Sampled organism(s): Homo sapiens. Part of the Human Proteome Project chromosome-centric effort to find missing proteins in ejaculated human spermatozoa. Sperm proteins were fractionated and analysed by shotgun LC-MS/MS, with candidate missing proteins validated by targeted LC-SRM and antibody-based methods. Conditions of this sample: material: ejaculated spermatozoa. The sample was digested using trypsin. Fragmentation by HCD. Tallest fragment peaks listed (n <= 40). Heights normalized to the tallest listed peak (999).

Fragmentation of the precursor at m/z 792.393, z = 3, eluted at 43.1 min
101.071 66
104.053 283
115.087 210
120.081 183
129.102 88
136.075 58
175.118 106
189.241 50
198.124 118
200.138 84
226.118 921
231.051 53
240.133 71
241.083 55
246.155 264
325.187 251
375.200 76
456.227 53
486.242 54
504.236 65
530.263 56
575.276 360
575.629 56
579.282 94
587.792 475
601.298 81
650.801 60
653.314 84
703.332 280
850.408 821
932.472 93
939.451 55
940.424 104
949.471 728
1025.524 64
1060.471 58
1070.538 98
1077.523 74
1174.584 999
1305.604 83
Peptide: GSLSQQENLLMPQVFQAEEAR (prob. 0.99)
Modified residues: none
Intensity explained: 87%
From protein: Radial spoke head protein 6 homolog A (RSPH6A, Q9H0K4)
Species: Homo sapiens
Neutral mass: 2374.157 Da
Residues the ladder does not order: G1-Q6, E7-L10
Fragment ions: 101.071 immonium Q; 104.053 immonium M; 120.081 immonium F; 175.118 y1; 198.124 PQ-28 internal; 226.118 PQ internal; 240.133 b3-18; 246.155 y2; 325.187 PQV internal; 375.200 y3; 456.227 MPQV internal; 504.236 y4; 530.263 y9-18(2+); 575.276 y5; 579.282 y10-17(2+); 587.792 y10(2+); 601.298 b6; 653.314 y11(2+); 703.332 y6; 850.408 y7; 939.451 b9-18; 940.424 b9-17; 949.471 y8; 1070.538 b10; 1077.523 y9; 1174.584 y10; 1305.604 y11